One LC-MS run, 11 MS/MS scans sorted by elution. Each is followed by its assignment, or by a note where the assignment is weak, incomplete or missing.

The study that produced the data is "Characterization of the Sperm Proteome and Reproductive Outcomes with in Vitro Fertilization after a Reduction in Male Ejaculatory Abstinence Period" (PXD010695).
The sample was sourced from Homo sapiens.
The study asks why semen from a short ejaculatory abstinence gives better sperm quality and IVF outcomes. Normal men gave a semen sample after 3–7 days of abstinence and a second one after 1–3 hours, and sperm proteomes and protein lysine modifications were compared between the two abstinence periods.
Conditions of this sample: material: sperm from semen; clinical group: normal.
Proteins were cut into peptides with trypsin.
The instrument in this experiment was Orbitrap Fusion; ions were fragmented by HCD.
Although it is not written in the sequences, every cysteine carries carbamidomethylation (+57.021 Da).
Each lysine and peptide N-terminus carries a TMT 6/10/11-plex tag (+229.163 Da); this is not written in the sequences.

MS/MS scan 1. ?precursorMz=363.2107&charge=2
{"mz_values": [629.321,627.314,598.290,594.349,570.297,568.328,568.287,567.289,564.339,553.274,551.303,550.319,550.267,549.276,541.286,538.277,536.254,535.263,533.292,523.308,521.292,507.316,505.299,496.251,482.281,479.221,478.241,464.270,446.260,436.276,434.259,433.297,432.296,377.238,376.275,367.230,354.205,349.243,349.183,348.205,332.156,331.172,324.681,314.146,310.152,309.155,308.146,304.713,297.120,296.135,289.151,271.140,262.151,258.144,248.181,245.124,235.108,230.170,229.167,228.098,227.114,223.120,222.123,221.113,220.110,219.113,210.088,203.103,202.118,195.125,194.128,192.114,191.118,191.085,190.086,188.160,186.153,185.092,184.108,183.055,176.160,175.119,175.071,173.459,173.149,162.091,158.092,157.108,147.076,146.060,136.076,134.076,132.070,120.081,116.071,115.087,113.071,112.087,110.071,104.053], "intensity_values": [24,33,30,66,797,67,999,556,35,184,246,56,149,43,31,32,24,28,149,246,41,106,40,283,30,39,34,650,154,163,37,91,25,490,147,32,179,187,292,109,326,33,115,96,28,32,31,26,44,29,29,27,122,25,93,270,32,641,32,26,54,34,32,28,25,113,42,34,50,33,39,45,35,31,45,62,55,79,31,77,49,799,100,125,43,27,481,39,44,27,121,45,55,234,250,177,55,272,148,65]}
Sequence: not identified

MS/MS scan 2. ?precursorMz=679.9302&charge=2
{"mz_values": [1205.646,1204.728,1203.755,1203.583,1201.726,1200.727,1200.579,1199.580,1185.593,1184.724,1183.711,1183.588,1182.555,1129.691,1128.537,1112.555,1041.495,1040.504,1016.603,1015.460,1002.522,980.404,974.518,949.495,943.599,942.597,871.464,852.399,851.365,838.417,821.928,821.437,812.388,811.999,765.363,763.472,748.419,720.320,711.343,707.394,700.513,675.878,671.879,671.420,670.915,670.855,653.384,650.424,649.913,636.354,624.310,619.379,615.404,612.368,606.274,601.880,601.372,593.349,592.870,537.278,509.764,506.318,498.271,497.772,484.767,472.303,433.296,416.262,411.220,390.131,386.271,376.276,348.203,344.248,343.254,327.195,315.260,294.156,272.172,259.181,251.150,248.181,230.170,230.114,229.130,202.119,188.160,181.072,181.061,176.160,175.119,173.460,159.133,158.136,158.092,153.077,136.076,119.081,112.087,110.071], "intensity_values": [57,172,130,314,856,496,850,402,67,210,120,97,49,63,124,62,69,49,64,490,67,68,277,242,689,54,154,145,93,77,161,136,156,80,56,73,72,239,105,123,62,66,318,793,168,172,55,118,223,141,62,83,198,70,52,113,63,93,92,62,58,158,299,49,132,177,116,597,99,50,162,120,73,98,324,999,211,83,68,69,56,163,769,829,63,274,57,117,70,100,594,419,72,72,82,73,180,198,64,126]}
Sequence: unassigned

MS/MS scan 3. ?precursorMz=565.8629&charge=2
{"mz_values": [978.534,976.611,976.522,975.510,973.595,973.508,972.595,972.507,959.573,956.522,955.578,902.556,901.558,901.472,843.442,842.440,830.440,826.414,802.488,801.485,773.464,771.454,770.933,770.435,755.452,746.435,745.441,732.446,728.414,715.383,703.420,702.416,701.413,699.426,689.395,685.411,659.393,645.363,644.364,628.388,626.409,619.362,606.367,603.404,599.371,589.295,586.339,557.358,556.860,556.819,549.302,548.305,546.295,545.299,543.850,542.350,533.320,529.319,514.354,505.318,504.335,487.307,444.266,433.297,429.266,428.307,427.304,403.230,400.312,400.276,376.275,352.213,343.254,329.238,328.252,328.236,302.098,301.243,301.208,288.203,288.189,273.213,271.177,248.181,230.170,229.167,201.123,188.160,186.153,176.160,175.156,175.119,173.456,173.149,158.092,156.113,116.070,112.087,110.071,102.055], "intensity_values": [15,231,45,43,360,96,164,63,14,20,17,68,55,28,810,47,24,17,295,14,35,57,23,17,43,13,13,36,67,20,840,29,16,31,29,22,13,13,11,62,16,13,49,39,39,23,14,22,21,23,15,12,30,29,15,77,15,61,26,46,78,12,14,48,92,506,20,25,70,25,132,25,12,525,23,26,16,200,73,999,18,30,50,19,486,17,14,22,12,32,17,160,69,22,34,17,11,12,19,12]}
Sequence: none found
Some peaks fit a peptide that may have been co-isolated: AQLGEDIR/2 at m/z 565.82, with 175.119 -> y1, 288.203 -> y2, 403.230 -> y3, 429.266 -> b2, 542.350 -> b3, 589.295 -> y5, 599.371 -> b4, 728.414 -> b5, 830.440 -> y7, 843.442 -> b6, 956.522 -> b7

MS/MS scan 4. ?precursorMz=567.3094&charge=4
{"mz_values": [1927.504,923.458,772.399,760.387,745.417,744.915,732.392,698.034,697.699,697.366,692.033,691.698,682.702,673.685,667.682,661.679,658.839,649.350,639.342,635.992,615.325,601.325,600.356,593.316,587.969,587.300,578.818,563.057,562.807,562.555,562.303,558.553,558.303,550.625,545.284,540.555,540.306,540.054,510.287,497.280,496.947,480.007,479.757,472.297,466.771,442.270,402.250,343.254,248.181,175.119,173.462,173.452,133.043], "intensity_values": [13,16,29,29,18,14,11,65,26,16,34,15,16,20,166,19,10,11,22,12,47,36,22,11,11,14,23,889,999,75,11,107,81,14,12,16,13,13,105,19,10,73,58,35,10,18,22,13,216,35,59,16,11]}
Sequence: unidentified

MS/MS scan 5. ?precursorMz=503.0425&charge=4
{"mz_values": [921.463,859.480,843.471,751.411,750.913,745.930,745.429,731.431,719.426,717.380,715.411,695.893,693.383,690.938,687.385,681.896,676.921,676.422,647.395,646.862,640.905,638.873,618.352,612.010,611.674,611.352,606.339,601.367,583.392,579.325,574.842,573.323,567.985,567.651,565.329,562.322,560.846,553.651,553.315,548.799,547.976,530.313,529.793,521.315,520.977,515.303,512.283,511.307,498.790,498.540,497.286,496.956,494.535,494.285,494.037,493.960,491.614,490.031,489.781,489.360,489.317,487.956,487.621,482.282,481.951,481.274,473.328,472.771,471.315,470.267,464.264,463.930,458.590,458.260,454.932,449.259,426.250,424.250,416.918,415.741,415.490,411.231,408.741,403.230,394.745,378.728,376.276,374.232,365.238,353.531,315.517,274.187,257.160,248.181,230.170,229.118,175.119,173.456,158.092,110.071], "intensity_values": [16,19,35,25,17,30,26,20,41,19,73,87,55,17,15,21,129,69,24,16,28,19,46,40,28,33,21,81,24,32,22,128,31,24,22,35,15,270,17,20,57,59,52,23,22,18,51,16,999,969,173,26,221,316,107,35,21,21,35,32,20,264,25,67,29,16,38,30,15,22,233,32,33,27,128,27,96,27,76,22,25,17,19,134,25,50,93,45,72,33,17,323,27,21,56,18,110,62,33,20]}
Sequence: no reliable match

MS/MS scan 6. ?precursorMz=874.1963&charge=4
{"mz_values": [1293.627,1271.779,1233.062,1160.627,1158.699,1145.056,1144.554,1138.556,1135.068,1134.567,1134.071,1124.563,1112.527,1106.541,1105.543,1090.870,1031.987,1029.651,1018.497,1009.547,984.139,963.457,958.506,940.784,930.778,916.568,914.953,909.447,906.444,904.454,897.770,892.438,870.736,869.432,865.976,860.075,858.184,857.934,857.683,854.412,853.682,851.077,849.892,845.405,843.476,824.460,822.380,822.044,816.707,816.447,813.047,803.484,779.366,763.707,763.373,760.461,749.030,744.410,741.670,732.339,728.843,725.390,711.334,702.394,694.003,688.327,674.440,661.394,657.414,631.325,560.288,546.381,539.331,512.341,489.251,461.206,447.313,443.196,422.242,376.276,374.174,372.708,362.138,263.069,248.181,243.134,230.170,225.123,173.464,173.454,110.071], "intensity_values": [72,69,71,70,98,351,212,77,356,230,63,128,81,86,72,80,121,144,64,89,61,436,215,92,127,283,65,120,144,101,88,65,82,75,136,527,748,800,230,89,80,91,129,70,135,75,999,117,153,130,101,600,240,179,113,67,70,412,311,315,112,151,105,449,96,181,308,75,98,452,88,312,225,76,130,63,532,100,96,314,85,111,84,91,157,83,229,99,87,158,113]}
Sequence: unidentified

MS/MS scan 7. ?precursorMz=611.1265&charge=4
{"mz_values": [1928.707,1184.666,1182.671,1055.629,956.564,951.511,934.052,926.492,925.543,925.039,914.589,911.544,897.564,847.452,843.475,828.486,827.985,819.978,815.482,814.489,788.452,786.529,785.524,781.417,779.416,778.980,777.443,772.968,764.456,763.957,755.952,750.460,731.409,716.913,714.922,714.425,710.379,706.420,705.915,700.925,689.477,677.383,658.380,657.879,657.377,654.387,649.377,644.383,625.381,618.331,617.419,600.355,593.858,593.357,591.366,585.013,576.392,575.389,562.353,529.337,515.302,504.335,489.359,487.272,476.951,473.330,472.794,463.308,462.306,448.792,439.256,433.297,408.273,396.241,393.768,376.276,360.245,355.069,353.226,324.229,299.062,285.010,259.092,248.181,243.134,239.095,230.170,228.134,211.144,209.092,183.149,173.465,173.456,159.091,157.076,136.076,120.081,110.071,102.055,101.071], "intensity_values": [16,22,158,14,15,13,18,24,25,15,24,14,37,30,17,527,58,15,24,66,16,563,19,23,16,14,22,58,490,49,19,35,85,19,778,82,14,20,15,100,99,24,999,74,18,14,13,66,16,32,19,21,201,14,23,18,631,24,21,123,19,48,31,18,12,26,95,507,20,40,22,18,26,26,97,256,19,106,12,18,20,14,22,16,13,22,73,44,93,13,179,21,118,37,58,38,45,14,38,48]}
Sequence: no peptide assigned
Some peaks fit a peptide that may have been co-isolated: SIQLDGLVWGASK/3 at m/z 611.36, with 376.276 -> y1, 463.308 -> y2, 591.366 -> y4, 777.443 -> y5, 843.475 -> b6, 956.564 -> b7, 1055.629 -> b8

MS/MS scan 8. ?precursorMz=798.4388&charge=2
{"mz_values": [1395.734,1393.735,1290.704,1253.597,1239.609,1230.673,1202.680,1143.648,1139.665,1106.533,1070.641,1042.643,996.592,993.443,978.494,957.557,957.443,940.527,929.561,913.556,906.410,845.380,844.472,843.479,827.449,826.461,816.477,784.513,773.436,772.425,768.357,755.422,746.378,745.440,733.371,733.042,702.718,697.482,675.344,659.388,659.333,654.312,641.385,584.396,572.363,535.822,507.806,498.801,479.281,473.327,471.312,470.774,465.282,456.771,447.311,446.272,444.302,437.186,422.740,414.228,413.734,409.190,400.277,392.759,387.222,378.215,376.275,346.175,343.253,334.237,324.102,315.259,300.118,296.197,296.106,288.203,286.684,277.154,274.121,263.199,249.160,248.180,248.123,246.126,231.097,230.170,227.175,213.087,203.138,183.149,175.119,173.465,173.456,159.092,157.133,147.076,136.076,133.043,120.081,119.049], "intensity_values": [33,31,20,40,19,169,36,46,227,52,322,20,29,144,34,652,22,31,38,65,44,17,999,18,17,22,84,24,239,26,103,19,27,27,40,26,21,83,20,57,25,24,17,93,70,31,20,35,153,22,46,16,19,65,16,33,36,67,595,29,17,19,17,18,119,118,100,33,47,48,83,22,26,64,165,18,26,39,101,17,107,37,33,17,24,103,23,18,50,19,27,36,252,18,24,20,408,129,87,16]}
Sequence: not identified
Some peaks fit a peptide that may have been co-isolated: GLAILSETEFLSCANDASIR/3 at m/z 799.42, with 175.119 -> y1, 288.203 -> y2, 400.277 -> b2, 446.272 -> y4, 471.312 -> b3, 584.396 -> b4, 675.344 -> y6, 697.482 -> b5, 746.378 -> y7, 784.513 -> b6, 906.410 -> y8, 913.556 -> b7, 993.443 -> y9, 1106.533 -> y10, 1143.648 -> b9, 1253.597 -> y11

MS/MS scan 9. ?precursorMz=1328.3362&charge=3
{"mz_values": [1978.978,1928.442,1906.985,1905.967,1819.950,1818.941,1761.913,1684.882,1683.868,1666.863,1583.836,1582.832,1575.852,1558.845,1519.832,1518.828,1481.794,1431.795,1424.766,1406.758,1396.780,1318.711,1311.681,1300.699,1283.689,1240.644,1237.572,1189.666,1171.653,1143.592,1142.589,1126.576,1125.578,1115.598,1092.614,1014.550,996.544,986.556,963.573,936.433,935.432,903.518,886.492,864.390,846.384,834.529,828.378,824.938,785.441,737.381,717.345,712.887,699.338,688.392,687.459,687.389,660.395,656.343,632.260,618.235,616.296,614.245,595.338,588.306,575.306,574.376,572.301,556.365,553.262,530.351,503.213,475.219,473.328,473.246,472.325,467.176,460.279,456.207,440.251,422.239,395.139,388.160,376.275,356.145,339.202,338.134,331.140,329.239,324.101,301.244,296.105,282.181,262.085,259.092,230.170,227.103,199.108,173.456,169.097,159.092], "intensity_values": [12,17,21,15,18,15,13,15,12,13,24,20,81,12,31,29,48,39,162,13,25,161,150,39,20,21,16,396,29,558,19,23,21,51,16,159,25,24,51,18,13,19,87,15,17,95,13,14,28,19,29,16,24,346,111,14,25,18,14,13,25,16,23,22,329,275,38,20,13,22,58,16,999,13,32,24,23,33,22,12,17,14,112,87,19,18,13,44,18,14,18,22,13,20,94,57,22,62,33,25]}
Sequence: VMDLPTQEPALGTTCYASGWGSIEPEEFLTPK
Estimated probability: 99%
Other candidates: none found
Chemical formula: C173[13C]8H278N38[15N]2O56S2
Backbone bonds with an ion: 28 of 31
Species: Homo sapiens
Order not fixed by the main ion series: T14-A17
Identified fragments: 159.092 -> W immonium, 169.097 -> int. PA, 199.108 -> int. PT, 227.103 -> int. EP, 230.170 -> intact tag, 259.092 -> int. EE, 262.085 -> int. TC, 282.181 -> int. PAL, 296.105 -> int. CY-CO, 301.244 -> a1, 324.101 -> int. CY, 329.239 -> b1, 331.140 -> int. SGW, 338.134 -> int. EPE-H2O, 339.202 -> int. PALG, 356.145 -> int. EPE, 376.275 -> y1, 388.160 -> int. SGWG, 395.139 -> int. CYA, 440.251 -> int. LPTQ, 456.207 -> int. PTQE, 460.279 -> b2, 473.328 -> y2, 503.213 -> int. PEEF, 553.262 -> int. PTQEP, 556.365 -> y3-H2O, 574.376 -> y3, 575.306 -> b3, 595.338 -> y8++, 616.296 -> int. PEEFL, 660.395 -> a4, 687.459 -> y4, 688.392 -> b4, 717.345 -> int. PEEFLT, 785.441 -> b5, 834.529 -> y5, 886.492 -> b6, 963.573 -> y6, 986.556 -> a7, 996.544 -> b7-H2O, 1014.550 -> b7, 1092.614 -> y7, 1115.598 -> a8, 1125.578 -> b8-H2O, 1126.576 -> b8-NH3, 1143.592 -> b8, 1171.653 -> y8-H2O, 1189.666 -> y8, 1240.644 -> b9, 1283.689 -> a10, 1300.699 -> y9-H2O, 1311.681 -> b10, 1318.711 -> y9, 1396.780 -> a11, 1406.758 -> b11-H2O, 1424.766 -> b11, 1431.795 -> y10, 1481.794 -> b12, 1518.828 -> y11, 1519.832 -> y11 isotope, 1575.852 -> y12, 1582.832 -> b13, 1583.836 -> b13 isotope, 1666.863 -> b14-NH3, 1761.913 -> y13, 1818.941 -> y14, 1819.950 -> y14 isotope, 1905.967 -> y15, 1906.985 -> y15 isotope

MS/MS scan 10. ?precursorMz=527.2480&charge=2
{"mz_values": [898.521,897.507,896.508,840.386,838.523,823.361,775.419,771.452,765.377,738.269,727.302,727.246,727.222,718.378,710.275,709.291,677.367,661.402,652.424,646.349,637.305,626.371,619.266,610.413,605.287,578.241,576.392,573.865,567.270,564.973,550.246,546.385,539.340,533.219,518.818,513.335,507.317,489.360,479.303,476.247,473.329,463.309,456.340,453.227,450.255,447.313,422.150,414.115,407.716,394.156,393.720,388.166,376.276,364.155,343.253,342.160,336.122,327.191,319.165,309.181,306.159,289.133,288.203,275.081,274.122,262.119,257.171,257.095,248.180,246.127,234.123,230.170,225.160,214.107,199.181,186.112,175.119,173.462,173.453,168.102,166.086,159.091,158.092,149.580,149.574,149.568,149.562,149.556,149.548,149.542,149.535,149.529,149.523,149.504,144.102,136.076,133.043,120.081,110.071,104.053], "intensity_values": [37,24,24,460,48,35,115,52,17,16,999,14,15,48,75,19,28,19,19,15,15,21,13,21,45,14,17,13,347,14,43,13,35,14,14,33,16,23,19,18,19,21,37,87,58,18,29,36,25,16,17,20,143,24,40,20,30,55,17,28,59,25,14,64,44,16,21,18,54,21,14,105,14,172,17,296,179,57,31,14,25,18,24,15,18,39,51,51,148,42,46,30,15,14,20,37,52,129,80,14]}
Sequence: unassigned

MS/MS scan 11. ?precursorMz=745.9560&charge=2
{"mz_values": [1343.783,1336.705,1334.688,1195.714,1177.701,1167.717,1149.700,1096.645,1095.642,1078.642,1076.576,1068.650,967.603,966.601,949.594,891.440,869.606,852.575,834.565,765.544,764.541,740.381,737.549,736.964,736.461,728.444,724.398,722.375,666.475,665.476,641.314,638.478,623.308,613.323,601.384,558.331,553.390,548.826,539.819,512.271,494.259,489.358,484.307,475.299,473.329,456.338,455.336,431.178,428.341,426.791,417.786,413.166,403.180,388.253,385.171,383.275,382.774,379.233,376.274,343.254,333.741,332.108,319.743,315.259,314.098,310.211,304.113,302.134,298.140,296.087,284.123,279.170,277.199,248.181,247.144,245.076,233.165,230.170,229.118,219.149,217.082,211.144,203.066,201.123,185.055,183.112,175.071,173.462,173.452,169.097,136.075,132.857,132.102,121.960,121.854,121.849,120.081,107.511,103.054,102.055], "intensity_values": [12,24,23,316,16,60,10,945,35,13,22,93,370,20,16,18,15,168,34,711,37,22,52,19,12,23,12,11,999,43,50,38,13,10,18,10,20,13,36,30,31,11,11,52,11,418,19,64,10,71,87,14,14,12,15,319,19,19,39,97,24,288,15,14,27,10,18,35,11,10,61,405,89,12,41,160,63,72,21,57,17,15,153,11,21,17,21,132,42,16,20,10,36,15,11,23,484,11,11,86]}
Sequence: unidentified